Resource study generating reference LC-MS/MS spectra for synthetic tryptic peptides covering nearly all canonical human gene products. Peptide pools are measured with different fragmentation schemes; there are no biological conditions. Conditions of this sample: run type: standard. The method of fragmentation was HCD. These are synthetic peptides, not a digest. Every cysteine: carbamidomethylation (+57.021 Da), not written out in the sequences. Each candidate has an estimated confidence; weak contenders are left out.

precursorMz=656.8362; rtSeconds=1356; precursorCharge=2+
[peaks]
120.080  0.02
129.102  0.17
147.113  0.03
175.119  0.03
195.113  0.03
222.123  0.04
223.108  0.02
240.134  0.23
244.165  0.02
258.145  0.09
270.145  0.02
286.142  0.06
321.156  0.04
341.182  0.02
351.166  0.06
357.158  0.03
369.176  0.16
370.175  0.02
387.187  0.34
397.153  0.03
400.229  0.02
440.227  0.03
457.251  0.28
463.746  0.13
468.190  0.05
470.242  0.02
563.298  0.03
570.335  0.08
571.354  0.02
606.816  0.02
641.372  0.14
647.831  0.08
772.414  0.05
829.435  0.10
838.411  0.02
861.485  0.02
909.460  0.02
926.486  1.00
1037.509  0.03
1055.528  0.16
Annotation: 175.119: y1, 457.251: y4, 570.335: y5, 641.372: y6, 772.414: y7, 829.435: y8, 926.486: y9, 463.746: y9^2+, 1055.528: y10, 258.145: b2, 387.187: b3, 440.227: y4-NH3, 909.460: y9-NH3, 1037.509: y10-H2O, 240.134: b2-H2O, 369.176: b3-H2O, 838.411: b8-H2O, 647.831: prec-H2O^2+, 357.158: internal PGMA, 470.242: internal PGMAL
Best match: EKEPGMALPQGR 99%
Molecular formula: C55H93N17O18S
Precursor error: -2.0 ppm
Observed mass: 1311.658 Da